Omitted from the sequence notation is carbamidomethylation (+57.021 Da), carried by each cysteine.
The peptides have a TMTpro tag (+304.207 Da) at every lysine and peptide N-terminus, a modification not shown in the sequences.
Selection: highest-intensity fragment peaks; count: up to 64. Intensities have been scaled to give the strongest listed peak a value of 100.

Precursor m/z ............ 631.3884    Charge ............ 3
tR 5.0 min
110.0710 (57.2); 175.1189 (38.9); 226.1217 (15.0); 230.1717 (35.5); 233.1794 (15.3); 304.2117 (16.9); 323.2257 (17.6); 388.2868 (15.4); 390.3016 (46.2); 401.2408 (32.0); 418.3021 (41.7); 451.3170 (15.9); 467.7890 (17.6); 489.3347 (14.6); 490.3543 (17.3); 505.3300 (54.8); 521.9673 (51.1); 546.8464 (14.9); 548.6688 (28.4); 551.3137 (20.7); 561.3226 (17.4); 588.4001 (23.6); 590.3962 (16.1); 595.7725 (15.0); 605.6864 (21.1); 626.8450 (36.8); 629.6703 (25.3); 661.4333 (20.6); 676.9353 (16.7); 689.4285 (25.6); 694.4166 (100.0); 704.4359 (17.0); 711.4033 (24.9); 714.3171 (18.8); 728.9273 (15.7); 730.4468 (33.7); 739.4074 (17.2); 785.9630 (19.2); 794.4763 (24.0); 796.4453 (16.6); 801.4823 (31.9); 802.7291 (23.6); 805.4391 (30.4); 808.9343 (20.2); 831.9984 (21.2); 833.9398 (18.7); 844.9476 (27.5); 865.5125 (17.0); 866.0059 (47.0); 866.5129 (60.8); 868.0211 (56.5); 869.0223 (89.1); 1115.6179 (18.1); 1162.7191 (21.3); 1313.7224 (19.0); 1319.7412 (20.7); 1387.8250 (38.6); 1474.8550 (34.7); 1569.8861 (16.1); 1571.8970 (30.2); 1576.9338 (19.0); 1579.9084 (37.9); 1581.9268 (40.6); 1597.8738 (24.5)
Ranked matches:
#1 LSPQAVNSIAKR (confidence 0.99)
Molecular formula: C71[13C]14H148N20[15N]4O23 | Monoisotopic mass: 1891.1500 Da | Matched intensity: 28% | Backbone bonds with an ion: 6 of 11 | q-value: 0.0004 | Neutral mass: 1891.143 Da | Order not shown by the fragments: P3-Q4, V6-A10
Annotation:
y1 175.1189
y2^2 304.2117
a1 390.3016
b1 418.3021
b2 505.3300
y2-17 590.3962
y3-17 661.4333
y10^2 694.4166
y11-18^2 728.9273
b4 730.4468
b5 801.4823
y8 1162.7191
y10 1387.8250
y11 1474.8550

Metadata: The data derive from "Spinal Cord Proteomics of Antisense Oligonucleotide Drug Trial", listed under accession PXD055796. Source species: Homo sapiens. Experimental condition: run type: fraction series; material: spinal cord tissue; extract: high-pH reversed-phase peptide fraction; fraction: 28. The digest was prepared with trypsin. Spectra from Orbitrap Astral, fragmentation method HCD.